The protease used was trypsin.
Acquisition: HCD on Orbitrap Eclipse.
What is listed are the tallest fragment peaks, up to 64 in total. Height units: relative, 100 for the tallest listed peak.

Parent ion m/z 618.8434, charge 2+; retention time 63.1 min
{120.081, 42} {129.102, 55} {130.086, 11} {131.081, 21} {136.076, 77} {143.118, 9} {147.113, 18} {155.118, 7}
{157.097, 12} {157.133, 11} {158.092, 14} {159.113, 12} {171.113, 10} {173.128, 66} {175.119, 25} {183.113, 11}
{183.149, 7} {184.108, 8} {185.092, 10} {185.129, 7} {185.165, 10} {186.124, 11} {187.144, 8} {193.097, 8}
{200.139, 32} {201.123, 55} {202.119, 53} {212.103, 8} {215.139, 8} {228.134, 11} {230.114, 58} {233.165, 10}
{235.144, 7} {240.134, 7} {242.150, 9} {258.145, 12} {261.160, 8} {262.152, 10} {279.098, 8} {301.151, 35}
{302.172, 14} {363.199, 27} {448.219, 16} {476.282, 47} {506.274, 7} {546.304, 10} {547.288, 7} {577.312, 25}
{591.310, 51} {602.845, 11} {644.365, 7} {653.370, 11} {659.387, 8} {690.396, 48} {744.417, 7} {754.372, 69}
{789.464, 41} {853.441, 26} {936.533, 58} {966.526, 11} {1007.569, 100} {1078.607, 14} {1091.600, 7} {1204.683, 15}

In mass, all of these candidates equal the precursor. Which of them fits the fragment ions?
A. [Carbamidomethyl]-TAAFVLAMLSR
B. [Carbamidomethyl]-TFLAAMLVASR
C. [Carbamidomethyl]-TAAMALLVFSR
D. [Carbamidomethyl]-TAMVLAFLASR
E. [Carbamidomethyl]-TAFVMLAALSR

Answer: A, [Carbamidomethyl]-TAAFVLAMLSR. The b and y ion matches total 13 for A, 3 for B, 7 for C, 5 for D and 5 for E.

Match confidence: 0.85
Assigned peaks:
120.08,F immonium
131.08,a1
157.13,internal LA-CO
158.09,y1-NH3
173.13,internal LS-CO
175.12,y1
183.11,internal LS-H2O
185.13,internal LA
201.12,internal LS
202.12,a2
212.10,b2-H2O
230.11,b2
262.15,y2
301.15,b3
448.22,b4
506.27,y4
547.29,b5
577.31,y5
690.40,y6
789.46,y7
936.53,y8
1007.57,y9
1078.61,y10